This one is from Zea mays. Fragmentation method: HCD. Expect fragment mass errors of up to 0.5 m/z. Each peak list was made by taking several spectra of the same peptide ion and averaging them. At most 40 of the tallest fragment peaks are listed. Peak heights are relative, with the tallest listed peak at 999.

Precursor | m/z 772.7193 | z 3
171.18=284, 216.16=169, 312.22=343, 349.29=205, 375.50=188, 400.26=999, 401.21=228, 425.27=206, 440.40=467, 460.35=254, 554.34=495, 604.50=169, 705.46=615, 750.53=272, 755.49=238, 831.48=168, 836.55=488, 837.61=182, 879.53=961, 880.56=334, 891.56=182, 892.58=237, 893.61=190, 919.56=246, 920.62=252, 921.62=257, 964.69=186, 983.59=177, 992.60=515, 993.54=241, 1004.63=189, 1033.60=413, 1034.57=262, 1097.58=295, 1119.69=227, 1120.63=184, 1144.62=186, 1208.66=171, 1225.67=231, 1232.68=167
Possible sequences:
1. RAGDPGPVEIVQNM(ox)MSSAALTR (fairly high, 85%)
2. RAGDPGPVEIVQNMM(ox)SSAALTR (very low, 10%)
Calculated mass: 2315.1362 Da
Explained intensity: 60%
Bonds covered: 12 of 21
Assignments, assuming the first:
171.18=284 = ?, 216.16=169 = ?, 312.22=343 = ?, 349.29=205 = ?, 375.50=188 = ?, 400.26=999 = b4, 401.21=228 = b4 isotope, 425.27=206 = ?, 440.40=467 = b9^2, 460.35=254 = y4, 554.34=495 = b6, 604.50=169 = y11-H2O^2, 705.46=615 = y7, 750.53=272 = b8, 755.49=238 = ?, 831.48=168 = ?, 836.55=488 = y8, 837.61=182 = y8 isotope, 879.53=961 = b9, 880.56=334 = b9 isotope, 891.56=182 = ?, 892.58=237 = ?, 893.61=190 = ?, 919.56=246 = ?, 920.62=252 = ?, 921.62=257 = ?, 964.69=186 = b19^2, 983.59=177 = y9, 992.60=515 = b10, 993.54=241 = b10 isotope, 1004.63=189 = ?, 1033.60=413 = ?, 1034.57=262 = ?, 1097.58=295 = y10, 1119.69=227 = ?, 1120.63=184 = ?, 1144.62=186 = ?, 1208.66=171 = y11-NH3, 1225.67=231 = y11, 1232.68=167 = ?